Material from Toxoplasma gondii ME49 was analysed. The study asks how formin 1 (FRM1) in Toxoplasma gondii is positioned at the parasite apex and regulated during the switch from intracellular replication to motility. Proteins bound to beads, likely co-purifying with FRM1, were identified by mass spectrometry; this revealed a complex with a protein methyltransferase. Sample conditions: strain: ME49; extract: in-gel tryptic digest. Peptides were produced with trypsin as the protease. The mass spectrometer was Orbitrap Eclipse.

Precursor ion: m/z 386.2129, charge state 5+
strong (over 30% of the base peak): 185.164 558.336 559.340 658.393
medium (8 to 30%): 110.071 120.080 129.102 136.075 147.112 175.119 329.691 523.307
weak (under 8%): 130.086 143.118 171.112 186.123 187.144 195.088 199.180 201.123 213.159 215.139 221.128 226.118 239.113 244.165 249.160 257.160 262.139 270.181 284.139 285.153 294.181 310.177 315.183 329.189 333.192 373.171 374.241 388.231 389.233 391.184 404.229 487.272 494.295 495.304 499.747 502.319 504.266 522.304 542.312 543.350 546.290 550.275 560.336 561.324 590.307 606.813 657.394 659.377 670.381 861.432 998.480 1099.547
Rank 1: AGKFPTLITHNDKLEDK
Match probability: 99%
PTMs: none | Monoisotopic mass: 1926.0211 Da | Error: +3.6 ppm | Backbone bonds with an ion: 10 of 16 | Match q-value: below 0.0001 | Organism: Toxoplasma gondii | Neutral mass: 1926.028 Da | Order not shown by the fragments: A1-K3, P5-L7, N11-K13
Peak labels: y1 147.112, y2 262.139, y3 391.184, y4 504.266, y7 861.432, y8 998.480, y8(2+) 499.747, y9 1099.547, y9(2+) 550.275, y10(2+) 606.813, b3 257.160, b4 404.229, y1-H2O 129.102, y1-NH3 130.086, y3-H2O 373.171, b3-H2O(2+) 120.080, imm(H) 110.071